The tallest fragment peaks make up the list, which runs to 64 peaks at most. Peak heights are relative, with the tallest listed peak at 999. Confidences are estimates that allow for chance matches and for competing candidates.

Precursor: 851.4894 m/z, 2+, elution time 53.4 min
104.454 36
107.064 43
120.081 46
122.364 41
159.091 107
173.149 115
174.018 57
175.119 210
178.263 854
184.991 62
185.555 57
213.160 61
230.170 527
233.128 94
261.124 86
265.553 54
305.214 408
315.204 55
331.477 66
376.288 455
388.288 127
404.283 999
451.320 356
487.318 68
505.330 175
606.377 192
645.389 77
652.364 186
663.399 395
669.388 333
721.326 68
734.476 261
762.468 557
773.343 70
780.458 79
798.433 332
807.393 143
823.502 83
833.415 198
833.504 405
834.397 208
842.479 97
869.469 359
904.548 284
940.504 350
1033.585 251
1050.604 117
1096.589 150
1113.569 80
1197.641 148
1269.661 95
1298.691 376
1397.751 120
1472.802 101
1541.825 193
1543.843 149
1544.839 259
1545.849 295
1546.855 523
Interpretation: [+304.2071]-VTTGVAAEW[+31.9898]K[+304.2071]
Certainty: 0.90
Could also be: none
PTMs: a TMTpro tag on the N-terminus, dioxidation on W9 and a TMTpro tag on K10
Theoretical neutral mass: 1700.9594 Da
Peaks accounted for: y1 451.320, y2 669.388, y3 798.433, y4 869.469, y5 940.504, y7 1096.589, y8 1197.641, y9 1298.691, b1 404.283, b2 505.330, b3 606.377, b4 663.399, b5 762.468, b6 833.504, b7 904.548, b8 1033.585, y2-NH3 652.364, b2-H2O 487.318, b4-H2O 645.389, a1 376.288, a5 734.476, precursor-H2O++ 842.479, immonium W 159.091, tag ion 305.214

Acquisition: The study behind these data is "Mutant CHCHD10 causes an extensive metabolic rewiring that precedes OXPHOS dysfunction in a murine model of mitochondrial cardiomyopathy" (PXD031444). Material from Mus musculus was analysed. Sample details: material: heart. The peptides result from digestion with trypsin. Which instrument and fragmentation? Orbitrap Fusion Lumos and HCD.